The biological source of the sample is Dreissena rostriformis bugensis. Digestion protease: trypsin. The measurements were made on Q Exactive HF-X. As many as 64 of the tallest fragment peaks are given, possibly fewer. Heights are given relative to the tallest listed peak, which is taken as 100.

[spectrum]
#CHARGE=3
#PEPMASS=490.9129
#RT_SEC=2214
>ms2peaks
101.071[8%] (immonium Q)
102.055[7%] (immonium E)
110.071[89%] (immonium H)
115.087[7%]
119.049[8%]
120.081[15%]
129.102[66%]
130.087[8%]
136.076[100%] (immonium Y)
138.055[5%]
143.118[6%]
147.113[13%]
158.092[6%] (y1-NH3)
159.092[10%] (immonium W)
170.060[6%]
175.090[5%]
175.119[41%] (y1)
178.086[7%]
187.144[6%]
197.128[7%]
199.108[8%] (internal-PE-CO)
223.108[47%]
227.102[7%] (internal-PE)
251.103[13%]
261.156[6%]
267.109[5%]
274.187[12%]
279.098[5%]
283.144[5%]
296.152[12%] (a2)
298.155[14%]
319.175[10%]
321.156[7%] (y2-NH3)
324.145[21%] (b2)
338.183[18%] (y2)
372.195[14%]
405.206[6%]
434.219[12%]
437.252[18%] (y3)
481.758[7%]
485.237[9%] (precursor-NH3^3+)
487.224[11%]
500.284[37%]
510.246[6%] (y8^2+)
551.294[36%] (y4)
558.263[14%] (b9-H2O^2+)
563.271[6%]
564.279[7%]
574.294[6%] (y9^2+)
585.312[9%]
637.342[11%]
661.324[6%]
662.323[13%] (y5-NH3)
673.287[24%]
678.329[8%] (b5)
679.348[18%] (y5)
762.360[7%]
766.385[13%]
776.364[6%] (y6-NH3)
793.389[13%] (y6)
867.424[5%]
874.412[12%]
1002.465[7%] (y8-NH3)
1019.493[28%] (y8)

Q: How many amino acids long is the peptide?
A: Residue count: 11.

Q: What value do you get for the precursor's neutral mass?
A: That works out to 1469.717 Da: (m/z − 1.00728) × 3.

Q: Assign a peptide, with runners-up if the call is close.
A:
1. HWKPENQNVYR 99%